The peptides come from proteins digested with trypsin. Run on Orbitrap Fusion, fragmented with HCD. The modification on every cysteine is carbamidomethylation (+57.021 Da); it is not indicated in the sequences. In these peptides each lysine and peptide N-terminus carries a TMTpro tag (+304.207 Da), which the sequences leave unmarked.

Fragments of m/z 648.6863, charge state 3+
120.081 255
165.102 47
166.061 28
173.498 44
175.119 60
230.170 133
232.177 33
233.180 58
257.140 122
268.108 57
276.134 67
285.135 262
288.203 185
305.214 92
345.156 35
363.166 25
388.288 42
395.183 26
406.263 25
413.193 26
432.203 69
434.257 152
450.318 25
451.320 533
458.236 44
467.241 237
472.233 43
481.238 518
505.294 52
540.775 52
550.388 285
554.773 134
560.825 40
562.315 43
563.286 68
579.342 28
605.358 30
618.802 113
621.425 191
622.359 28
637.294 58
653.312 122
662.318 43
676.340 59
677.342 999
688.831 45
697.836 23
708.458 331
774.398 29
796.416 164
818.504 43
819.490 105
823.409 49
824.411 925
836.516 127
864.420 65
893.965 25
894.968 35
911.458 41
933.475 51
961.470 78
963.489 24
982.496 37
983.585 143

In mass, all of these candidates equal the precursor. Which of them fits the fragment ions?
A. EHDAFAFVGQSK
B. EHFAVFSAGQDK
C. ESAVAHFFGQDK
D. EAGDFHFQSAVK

Chosen: D (EAGDFHFQSAVK). b and y ions matched in the spectrum: 2 for A, 2 for B, 2 for C and 18 for D.

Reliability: 0.99
Peak annotations: y1+ (451.320); y2+ (550.388); y3+ (621.425); y4+ (708.458); y5+ (836.516); y6+ (983.585); y7++ (560.825); b1+ (434.257); b2+ (505.294); b3+ (562.315); b4+ (677.342); b5+ (824.411); b6+ (961.470); b6++ (481.238); b7++ (554.773); b8++ (618.802); b9++ (662.318); b10++ (697.836); y5-H2O+ (818.504); y5-NH3+ (819.490); b6-H2O++ (472.233); b9-H2O++ (653.312); b10-H2O++ (688.831); a1+ (406.263); a5+ (796.416); a6+ (933.475); internal FH-CO (257.140); internal FQ (276.134); internal FH (285.135); internal FQS-H2O (345.156); internal FQS (363.166); internal HFQ (413.193); internal FHF (432.203); Imm-F (120.081); intact tag (305.214)